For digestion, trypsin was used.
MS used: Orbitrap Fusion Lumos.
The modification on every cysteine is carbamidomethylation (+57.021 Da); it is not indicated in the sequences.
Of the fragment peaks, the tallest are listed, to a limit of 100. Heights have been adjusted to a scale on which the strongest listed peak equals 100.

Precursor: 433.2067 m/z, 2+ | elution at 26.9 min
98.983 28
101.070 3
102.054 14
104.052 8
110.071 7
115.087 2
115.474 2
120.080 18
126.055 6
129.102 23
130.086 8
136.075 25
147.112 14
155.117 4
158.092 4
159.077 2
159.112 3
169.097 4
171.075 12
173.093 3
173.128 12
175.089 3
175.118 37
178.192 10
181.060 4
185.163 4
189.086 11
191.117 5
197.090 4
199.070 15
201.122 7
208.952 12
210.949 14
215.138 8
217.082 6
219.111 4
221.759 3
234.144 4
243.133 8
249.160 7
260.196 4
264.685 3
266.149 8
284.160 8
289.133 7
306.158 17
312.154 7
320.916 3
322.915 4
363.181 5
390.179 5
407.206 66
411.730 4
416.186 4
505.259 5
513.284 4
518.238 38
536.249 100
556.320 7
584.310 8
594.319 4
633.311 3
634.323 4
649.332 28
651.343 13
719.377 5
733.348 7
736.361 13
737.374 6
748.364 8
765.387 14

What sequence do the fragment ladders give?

With a charge of 2+, the precursor at m/z 433.2067 amounts to 864.399 Da as a neutral molecule.

We read the y series from the C-terminus, starting from water plus a proton (19.018):
y1 175.118: +156.100 = R
y2 306.158: +131.040 = M
y3 407.206: +101.048 = T
y4 536.249: +129.043 = E
y5 649.332: +113.083 = L/I
y6 736.361: +87.029 = S
From the last y ion to the intact peptide (MH+): 129.05 = E

ESIETMR matches; calculated mass 864.401 Da. Note that the steps do not separate L from I.

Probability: 0.99
Annotated peaks:
175.118 y1+
306.158 y2+
407.206 y3+
536.249 y4+
649.332 y5+
736.361 y6+
217.082 b2+
158.092 y1-NH3+
289.133 y2-NH3+
390.179 y3-NH3+
518.238 y4-H2O+
199.070 b2-H2O+
312.154 b3-H2O+
102.054 a1+
189.086 a2+
173.128 internal SI-CO
201.122 internal SI
215.138 internal IE-CO
243.133 internal IE
104.052 M immonium